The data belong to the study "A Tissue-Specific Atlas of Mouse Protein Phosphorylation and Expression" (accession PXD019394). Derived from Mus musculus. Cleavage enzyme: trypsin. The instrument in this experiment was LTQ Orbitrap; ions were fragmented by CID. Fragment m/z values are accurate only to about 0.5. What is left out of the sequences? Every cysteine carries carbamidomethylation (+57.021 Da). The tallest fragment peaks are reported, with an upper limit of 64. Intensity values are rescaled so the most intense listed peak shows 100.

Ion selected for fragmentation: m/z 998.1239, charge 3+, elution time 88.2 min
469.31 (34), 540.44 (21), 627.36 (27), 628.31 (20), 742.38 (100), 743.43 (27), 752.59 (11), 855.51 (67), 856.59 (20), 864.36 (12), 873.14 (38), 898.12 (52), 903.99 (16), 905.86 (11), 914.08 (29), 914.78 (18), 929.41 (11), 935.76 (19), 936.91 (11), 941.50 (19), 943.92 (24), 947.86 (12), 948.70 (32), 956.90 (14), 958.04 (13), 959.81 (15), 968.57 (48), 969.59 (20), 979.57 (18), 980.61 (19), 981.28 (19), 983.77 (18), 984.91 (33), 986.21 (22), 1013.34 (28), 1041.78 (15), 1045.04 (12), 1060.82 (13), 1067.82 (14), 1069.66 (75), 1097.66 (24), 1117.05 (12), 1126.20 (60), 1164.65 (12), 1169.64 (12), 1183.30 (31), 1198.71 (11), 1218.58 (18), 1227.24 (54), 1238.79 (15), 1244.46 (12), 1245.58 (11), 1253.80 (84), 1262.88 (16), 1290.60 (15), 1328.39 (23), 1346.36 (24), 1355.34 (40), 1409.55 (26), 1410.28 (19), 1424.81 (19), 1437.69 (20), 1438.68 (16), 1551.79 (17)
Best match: GLLPSCPSEDFSFIEDTEILDSAMYR (99%)
Calculated monoisotopic mass: 2991.3518 Da | Mass error: -0.6 ppm | Bonds covered: 14 of 25 | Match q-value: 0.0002 | Protein: 182 kDa tankyrase-1-binding protein (Tnks1bp1, P58871) | Location: 1538-1563 | Order not fixed by the main ion series: G1-L3, P4-C6, P7-E9, D10-S12, I14-D16, Y25-R26
Assigned peaks:
* 469.31 = y3
* 540.44 = y4
* 627.36 = y5
* 742.38 = y6
* 743.43 = y6 isotope
* 855.51 = y7
* 856.59 = y7 isotope
* 898.12 = b16 2+
* 941.50 = b9
* 948.70 = b17 2+
* 968.57 = y8
* 969.59 = y8 isotope
* 1013.34 = b18 2+
* 1069.66 = b19 2+
* 1097.66 = y9
* 1117.05 = b20-H2O 2+
* 1126.20 = b20 2+
* 1183.30 = y20 2+
* 1198.71 = y10
* 1227.24 = b22 2+
* 1253.80 = b23-H2O 2+
* 1262.88 = b23 2+
* 1290.60 = b12
* 1328.39 = b24 2+
* 1346.36 = y23-H2O 2+
* 1355.34 = y23 2+
* 1437.69 = b13
* 1438.68 = b13 isotope